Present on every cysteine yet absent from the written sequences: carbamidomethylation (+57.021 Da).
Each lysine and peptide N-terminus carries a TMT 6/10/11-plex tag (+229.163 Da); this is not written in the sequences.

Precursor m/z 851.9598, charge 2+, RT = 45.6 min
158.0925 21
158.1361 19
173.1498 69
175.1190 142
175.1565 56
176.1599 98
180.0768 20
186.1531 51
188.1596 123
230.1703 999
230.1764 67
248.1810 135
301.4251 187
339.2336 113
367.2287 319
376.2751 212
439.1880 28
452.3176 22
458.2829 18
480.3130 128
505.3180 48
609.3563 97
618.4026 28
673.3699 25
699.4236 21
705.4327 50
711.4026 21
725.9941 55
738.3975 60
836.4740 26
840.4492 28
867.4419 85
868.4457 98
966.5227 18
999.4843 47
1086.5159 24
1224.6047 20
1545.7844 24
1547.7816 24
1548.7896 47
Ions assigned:
  376.28 y(1) +K
  505.32 y(2) +E
  618.40 y(3) +L
  705.43 y(4) +S
  836.47 y(5) +M
  367.23 b(1) +H
  480.31 b(2) +L
  609.36 b(3) +E
  738.40 b(4) +E
  867.44 b(5) +E
  339.23 a(1)
  452.32 a(2)
  230.17 cleaved tag
Putative peptide: HLEEEMSLEK (very high, 99%)
Chemical formula: C68[13C]8H125N15[15N]2O24S | Calculated monoisotopic mass: 1701.9013 Da | Bond coverage: 9 of 9 | Protein: Synaptojanin-1 (Synj1, Q8CHC4) | Taxon: Mus musculus

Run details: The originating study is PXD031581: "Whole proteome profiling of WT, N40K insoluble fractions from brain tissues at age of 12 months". The analysed material came from Mus musculus. Sample conditions: run type: fraction series; material: hippocampus; time: 12 months of age; extract: RIPA-insoluble fraction (8 M urea, 2% SDS); tmt mix: wild type and N40K transgenic; fraction: 28. The sample was digested using trypsin. Fragmentation was carried out by HCD, with Q Exactive HF as the instrument.